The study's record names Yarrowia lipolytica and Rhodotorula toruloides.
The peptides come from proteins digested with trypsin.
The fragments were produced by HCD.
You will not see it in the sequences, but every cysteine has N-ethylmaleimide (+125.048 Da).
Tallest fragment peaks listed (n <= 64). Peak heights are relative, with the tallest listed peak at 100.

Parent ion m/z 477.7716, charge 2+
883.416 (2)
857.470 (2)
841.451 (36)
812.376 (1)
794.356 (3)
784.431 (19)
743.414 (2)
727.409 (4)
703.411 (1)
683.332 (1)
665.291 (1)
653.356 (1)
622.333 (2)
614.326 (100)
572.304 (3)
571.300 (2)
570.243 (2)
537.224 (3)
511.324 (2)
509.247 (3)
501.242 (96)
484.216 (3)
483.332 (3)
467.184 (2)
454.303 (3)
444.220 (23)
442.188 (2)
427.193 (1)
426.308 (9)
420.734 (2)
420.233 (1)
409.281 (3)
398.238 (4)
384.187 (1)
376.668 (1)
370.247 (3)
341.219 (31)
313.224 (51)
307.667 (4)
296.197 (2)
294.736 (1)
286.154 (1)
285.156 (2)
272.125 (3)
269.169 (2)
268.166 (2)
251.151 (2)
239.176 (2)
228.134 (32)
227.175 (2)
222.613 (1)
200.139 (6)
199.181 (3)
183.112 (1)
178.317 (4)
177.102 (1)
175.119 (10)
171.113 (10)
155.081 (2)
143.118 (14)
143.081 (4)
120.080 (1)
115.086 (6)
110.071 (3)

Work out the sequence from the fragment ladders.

The neutral mass of the precursor (m/z 477.7716, 2+) is 953.529 Da.

y ions in order from the C-terminus, measured from water plus a proton (19.018):
y1 175.119: +156.101 = R
y ion 444.220: +269.101 = a gap, left open
y ion 501.242: +57.022 = G
y ion 614.326: +113.084 = L/I
y ion 727.409: +113.083 = L/I
y ion 784.431: +57.022 = G
y ion 841.451: +57.020 = G
End of the y ladder to MH+: 113.08 = L/I

b series read N-terminus first; origin at a proton (1.007):
b2 171.113: +170.106 = maybe A + V, or G + L/I; order not shown
b3 228.134: +57.021 = G
b4 341.219: +113.085 = L/I
b5 454.303: +113.084 = L/I
b6 511.324: +57.021 = G

The steps fix LGGLLG<269.101>R, where a mass stands for residues that they leave open. Read L as L or I.

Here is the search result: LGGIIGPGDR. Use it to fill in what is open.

The gap of 269.101 is PGD, calculated 269.101.
Calculated mass 953.529 Da; observed 953.529 Da.

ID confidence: 99%
Identified fragments: 175.12 = y1, 444.22 = y4, 501.24 = y5, 614.33 = y6, 307.67 = y6²⁺, 727.41 = y7, 784.43 = y8, 841.45 = y9, 171.11 = b2, 228.13 = b3, 341.22 = b4, 454.30 = b5, 511.32 = b6, 427.19 = y4-NH3, 484.22 = y5-NH3, 143.12 = a2, 200.14 = a3, 313.22 = a4, 426.31 = a5, 483.33 = a6, 155.08 = internal-GP, 199.18 = internal-II-CO, 227.18 = internal-II, 268.17 = internal-IGP